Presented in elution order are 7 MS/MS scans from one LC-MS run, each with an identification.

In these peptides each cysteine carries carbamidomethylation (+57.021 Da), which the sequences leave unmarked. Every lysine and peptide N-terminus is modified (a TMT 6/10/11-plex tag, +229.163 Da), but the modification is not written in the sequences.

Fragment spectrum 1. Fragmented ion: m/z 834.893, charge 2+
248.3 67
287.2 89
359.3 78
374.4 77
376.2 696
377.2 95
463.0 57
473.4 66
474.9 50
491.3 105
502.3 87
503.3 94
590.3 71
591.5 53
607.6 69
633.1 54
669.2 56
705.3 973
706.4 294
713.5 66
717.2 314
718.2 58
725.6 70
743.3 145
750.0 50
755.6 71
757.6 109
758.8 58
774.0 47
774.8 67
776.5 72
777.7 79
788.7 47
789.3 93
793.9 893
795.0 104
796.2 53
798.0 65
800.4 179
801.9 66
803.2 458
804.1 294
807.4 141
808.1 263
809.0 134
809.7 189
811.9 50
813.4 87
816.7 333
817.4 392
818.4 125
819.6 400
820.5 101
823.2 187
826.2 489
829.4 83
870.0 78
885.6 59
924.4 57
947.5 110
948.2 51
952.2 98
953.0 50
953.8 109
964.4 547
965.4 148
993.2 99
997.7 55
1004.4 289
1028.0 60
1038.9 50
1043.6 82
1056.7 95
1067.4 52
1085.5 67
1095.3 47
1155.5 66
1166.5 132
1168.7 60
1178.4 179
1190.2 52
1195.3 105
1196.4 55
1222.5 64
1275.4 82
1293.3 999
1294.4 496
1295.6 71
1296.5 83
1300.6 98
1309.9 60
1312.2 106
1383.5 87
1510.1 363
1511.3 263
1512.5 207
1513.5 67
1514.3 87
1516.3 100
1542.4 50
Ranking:
- GSESDCSPEDK (secure)
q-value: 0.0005; Observed mass: 1667.771 Da
Explained peaks:
| m/z | ion |
|---|---|
| 287.2 | b1 |
| 376.2 | y1 |
| 377.2 | y1 M+1 |
| 491.3 | y2 |
| 503.3 | b3 |
| 590.3 | b4 |
| 705.3 | b5 |
| 706.4 | b5 M+1 |
| 717.2 | y4 |
| 718.2 | y4 M+1 |
| 826.2 | p-H2O++ |
| 952.2 | b7 |
| 964.4 | y6 |
| 965.4 | y6 M+1 |
| 1166.5 | y8 |
| 1178.4 | b9 |
| 1275.4 | b10-H2O |
| 1293.3 | b10 |
| 1294.4 | b10 M+1 |

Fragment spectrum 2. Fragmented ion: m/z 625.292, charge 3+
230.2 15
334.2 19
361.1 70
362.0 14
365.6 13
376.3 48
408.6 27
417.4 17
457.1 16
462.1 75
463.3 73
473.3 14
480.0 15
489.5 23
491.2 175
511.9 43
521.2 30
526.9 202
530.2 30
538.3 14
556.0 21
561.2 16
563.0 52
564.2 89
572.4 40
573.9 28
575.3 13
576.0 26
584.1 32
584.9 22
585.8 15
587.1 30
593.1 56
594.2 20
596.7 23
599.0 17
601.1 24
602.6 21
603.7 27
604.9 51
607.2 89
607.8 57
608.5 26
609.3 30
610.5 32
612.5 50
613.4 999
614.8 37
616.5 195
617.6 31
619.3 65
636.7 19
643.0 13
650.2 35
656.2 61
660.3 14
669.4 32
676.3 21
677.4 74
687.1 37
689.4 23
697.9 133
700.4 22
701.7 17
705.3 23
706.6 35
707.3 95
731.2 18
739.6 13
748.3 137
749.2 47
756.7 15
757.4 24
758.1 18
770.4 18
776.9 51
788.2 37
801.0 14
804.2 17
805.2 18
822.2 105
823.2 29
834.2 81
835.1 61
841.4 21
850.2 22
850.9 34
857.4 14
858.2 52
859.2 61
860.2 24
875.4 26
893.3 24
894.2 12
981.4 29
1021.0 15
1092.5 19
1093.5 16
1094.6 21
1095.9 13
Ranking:
- STADTEFADGSTTGER (probable)
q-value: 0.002; Observed mass: 1872.854 Da
Explained peaks:
| m/z | ion |
|---|---|
| 361.1 | y3 |
| 362.0 | y3 M+1 |
| 462.1 | y4 |
| 491.2 | b7++ |
| 526.9 | b8++ |
| 563.0 | y5 |
| 650.2 | y6 |
| 697.9 | b12-H2O++ |
| 705.3 | b5 |
| 707.3 | y7 |
| 748.3 | b13-H2O++ |
| 822.2 | y8 |
| 823.2 | y8 M+1 |
| 834.2 | b6 |
| 893.3 | y9 |
| 894.2 | y9 M+1 |
| 981.4 | b7 |

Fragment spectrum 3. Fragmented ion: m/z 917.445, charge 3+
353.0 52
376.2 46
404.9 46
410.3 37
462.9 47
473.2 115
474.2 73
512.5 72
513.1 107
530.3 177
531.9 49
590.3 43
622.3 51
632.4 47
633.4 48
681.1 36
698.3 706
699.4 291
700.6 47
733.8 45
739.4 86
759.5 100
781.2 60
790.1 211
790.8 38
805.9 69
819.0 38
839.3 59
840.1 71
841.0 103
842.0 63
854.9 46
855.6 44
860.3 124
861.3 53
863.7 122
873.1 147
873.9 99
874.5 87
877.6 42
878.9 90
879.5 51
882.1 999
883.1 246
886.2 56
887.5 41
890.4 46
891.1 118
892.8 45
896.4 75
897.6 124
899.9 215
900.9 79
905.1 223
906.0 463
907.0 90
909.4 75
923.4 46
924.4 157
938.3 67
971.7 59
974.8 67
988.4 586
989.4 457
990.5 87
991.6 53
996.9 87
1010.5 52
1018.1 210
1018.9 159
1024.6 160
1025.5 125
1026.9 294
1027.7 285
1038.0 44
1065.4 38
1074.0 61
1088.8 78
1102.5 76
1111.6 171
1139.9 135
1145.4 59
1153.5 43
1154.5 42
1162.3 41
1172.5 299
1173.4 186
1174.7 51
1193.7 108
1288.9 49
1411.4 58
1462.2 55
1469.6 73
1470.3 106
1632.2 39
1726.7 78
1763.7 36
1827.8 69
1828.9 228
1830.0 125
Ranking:
- QADSQTQPSPAEQETPQPAGPSNR (secure)
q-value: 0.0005; Observed mass: 2749.313 Da
Explained peaks:
| m/z | ion |
|---|---|
| 376.2 | y3 |
| 473.2 | y4 |
| 513.1 | y10++ or y5-NH3 |
| 530.3 | y5 |
| 698.3 | y7 |
| 699.4 | y7 M+1 |
| 759.5 | b5 |
| 790.1 | y15++ |
| 860.3 | b6 |
| 861.3 | b6 M+1 |
| 863.7 | b14++ |
| 873.1 | y17-H2O++ |
| 882.1 | y17++ |
| 923.4 | y9 |
| 988.4 | b7 |
| 989.4 | b7 M+1 |
| 996.9 | y19++ |
| 1018.1 | b17-H2O++ |
| 1024.6 | y10 |
| 1025.5 | y10 M+1 |
| 1026.9 | b17++ |
| 1139.9 | b20++ |
| 1153.5 | y11 |
| 1172.5 | b9 |
| 1173.4 | b9 M+1 |
| 1469.6 | b12 |
| 1726.7 | b14 |
| 1827.8 | b15 |

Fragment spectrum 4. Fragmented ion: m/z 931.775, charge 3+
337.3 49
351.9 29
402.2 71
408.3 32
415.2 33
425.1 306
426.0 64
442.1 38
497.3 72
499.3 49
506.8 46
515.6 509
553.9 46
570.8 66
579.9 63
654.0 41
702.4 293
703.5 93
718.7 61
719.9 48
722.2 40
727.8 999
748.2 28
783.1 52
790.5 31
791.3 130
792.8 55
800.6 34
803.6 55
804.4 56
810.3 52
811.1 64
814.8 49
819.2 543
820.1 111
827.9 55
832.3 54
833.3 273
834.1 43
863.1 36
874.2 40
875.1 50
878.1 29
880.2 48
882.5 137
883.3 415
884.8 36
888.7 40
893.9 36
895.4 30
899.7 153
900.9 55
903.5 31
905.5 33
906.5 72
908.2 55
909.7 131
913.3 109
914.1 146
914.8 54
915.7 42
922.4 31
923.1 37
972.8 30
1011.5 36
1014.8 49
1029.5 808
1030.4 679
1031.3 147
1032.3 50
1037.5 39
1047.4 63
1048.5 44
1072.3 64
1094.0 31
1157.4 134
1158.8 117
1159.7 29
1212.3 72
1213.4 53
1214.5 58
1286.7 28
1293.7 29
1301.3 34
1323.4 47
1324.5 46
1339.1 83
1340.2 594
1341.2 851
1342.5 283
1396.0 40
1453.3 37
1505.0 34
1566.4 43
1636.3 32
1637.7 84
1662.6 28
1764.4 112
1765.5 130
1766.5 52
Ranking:
- SEM[Oxidation]CENSEQPQAQPETPTQK (probable)
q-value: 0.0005; Observed mass: 2792.303 Da
Explained peaks:
| m/z | ion |
|---|---|
| 515.6 | y7++ |
| 702.4 | y4 |
| 703.5 | y4 M+1 |
| 727.8 | y11++ |
| 791.3 | y12++ |
| 819.2 | b12++ |
| 883.3 | b13++ |
| 899.7 | y14++ |
| 1029.5 | y7 |
| 1157.4 | y8 |
| 1212.3 | b8 |
| 1213.4 | b8 M+1 |
| 1323.4 | b9-NH3 |
| 1324.5 | b9-NH3 M+1 |
| 1340.2 | b9 |
| 1764.4 | b13 |
| 1765.5 | b13 M+1 |

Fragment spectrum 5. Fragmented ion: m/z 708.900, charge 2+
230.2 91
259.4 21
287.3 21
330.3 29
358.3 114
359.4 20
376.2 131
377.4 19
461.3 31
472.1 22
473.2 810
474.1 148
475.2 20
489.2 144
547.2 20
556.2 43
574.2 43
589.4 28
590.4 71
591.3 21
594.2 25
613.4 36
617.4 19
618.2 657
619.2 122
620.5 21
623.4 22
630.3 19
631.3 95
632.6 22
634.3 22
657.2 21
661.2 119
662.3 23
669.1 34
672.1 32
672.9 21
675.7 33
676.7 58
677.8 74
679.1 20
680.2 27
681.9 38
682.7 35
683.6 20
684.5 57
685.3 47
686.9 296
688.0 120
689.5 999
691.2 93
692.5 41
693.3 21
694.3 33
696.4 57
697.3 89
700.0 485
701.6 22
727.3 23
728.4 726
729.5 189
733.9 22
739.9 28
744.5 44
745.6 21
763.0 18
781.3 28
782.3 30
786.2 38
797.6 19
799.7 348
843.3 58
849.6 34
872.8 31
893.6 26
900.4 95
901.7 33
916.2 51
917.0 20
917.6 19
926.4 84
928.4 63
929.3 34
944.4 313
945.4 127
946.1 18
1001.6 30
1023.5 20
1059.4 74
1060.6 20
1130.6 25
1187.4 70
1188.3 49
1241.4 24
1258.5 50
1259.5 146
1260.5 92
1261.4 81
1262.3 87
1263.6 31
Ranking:
- GAMEAPGTPK (secure)
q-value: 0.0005; Observed mass: 1415.785 Da
Explained peaks:
| m/z | ion |
|---|---|
| 287.3 | b1 |
| 330.3 | a2 |
| 358.3 | b2 |
| 359.4 | b2 M+1 |
| 376.2 | y1 |
| 377.4 | y1 M+1 |
| 461.3 | a3 |
| 473.2 | y2 |
| 474.1 | y2 M+1 |
| 489.2 | b3 |
| 574.2 | y3 |
| 590.4 | a4 |
| 613.4 | y4-H2O |
| 618.2 | b4 |
| 619.2 | b4 M+1 |
| 631.3 | y4 |
| 689.5 | b5 |
| 700.0 | p-H2O++ |
| 728.4 | y5 |
| 729.5 | y5 M+1 |
| 786.2 | b6 |
| 799.7 | y6 |
| 843.3 | b7 |
| 926.4 | b8-H2O |
| 928.4 | y7 |
| 929.3 | y7 M+1 |
| 944.4 | b8 |
| 945.4 | b8 M+1 |
| 1023.5 | b9-H2O |
| 1059.4 | y8 |
| 1060.6 | y8 M+1 |
| 1130.6 | y9 |

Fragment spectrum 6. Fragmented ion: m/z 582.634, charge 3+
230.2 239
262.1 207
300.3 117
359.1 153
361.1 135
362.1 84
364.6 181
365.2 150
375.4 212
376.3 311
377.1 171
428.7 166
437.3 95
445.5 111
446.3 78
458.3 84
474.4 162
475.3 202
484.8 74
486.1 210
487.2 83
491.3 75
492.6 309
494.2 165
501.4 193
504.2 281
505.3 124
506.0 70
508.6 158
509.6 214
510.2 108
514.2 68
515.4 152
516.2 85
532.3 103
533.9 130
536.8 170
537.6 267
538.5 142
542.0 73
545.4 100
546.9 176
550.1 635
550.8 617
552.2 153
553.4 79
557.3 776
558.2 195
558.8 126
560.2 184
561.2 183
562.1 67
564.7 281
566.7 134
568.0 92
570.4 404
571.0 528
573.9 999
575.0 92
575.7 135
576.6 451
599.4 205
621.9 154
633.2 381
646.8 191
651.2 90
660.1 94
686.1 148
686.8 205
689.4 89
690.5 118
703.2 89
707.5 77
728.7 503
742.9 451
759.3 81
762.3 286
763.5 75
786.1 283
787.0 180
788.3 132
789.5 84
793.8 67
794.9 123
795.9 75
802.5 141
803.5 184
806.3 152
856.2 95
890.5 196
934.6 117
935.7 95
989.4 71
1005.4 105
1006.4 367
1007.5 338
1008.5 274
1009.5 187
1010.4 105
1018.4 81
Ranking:
- QQLEQQEEELSR (secure)
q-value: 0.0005; Observed mass: 1744.880 Da
Explained peaks:
| m/z | ion |
|---|---|
| 262.1 | y2 |
| 458.3 | a2 |
| 492.6 | b6++ |
| 504.2 | y4 |
| 505.3 | y4 M+1 |
| 557.3 | b7++ |
| 576.6 | p-H2O+++ |
| 599.4 | b3 |
| 621.9 | b8++ or y10-H2O++ |
| 633.2 | y5 |
| 742.9 | b10++ |
| 762.3 | y6 |
| 1018.4 | y8 |

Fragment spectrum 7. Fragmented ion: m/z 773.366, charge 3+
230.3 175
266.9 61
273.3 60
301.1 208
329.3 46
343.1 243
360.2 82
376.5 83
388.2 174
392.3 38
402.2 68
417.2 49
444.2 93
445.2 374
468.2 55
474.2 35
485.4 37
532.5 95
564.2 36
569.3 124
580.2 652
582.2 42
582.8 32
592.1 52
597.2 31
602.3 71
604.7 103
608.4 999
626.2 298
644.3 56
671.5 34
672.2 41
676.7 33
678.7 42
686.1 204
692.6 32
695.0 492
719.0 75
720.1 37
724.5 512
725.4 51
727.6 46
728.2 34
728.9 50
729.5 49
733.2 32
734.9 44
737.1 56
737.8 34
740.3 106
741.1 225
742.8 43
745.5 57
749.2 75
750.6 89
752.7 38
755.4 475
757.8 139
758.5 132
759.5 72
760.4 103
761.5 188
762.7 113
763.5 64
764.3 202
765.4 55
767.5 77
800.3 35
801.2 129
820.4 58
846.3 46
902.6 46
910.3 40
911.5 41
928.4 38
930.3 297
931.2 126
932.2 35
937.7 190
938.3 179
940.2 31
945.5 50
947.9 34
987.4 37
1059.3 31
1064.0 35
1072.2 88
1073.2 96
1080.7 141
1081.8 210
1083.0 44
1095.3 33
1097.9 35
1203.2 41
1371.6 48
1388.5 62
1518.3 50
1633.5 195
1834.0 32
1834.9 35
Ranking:
- VDGGGGEEPAGSFEDAEGPRR (secure)
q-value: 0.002; Observed mass: 2317.076 Da
Explained peaks:
| m/z | ion |
|---|---|
| 301.1 | a1 |
| 329.3 | b1 |
| 343.1 | y6++ |
| 444.2 | b2 |
| 468.2 | y4-NH3 |
| 485.4 | y4 |
| 569.3 | b11-H2O++ |
| 582.2 | y10++ |
| 672.2 | b6 |
| 695.0 | y13++ or b13++ |
| 800.3 | y7 |
| 801.2 | b7 |
| 930.3 | b8 |
| 931.2 | b8 M+1 |
| 937.7 | y19++ |
| 1072.2 | b20++ |
| 1388.5 | y13 |
| 1633.5 | b15 |

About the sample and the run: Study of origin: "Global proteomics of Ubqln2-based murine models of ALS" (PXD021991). Organisms in this study: Homo sapiens and Mus musculus. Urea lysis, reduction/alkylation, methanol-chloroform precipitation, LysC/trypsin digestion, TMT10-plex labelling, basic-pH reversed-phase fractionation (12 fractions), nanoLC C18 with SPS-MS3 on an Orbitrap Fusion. Experimental condition: material: hippocampus; tmt channels: Ubqln2 knockout and wild type littermates mixed; method: TMT10-plex SPS-MS3, Orbitrap Fusion; fraction: 4. Enzymatic digestion was performed using trypsin. MS/MS fragmentation: CID. Fragment m/z values are accurate only to about 0.5.